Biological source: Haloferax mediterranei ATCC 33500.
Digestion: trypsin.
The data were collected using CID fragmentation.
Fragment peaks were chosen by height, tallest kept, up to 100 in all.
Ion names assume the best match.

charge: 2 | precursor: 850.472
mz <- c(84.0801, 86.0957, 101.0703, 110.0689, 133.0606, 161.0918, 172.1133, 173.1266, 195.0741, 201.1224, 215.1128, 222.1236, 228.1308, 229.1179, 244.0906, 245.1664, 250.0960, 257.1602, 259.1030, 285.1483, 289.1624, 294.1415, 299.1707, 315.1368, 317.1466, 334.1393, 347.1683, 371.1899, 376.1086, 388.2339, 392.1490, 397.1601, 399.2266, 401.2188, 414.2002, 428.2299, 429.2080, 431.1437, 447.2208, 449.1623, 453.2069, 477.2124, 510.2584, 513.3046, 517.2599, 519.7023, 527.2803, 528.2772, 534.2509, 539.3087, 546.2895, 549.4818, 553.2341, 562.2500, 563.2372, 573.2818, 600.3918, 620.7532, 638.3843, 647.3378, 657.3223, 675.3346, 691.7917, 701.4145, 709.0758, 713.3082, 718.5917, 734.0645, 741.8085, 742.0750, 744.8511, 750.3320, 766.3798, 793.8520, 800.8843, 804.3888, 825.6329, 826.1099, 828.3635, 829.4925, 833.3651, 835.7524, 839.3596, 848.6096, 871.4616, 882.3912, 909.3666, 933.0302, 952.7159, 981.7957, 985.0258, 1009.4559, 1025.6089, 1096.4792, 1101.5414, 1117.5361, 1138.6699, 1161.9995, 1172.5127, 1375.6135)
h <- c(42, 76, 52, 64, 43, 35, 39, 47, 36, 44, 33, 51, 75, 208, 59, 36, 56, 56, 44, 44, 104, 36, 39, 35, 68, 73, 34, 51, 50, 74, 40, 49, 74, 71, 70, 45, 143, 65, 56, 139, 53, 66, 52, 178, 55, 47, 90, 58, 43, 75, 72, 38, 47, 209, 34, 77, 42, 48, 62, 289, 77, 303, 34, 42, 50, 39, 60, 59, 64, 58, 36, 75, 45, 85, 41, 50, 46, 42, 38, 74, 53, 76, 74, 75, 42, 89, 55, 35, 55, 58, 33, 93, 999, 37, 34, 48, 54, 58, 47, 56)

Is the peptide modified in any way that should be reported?
No, nothing to report.

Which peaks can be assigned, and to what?
y2 289.1624
y3 388.2339
y5 600.3918
y7 829.4925
y9 1025.6089
y9^2+ 513.3046
b2 229.1179
b5 562.2500
b6 675.3346
b8 871.4616
b6-H2O 657.3223
a2 201.1224
a6 647.3378
int. EFG 334.1393
int. EFGI 447.2208
int. PVQTLV 638.3843
immonium L/I 86.0957
immonium Q 101.0703

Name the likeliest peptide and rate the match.
1) LDEFGIPVQTLVVNR - 99%

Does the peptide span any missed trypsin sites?
There are none.

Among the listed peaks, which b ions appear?
b2, b5, b6 and b8.

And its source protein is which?
Arsenic ABC transporter ATPase (arsA, I3R2E6), residues 316 to 330.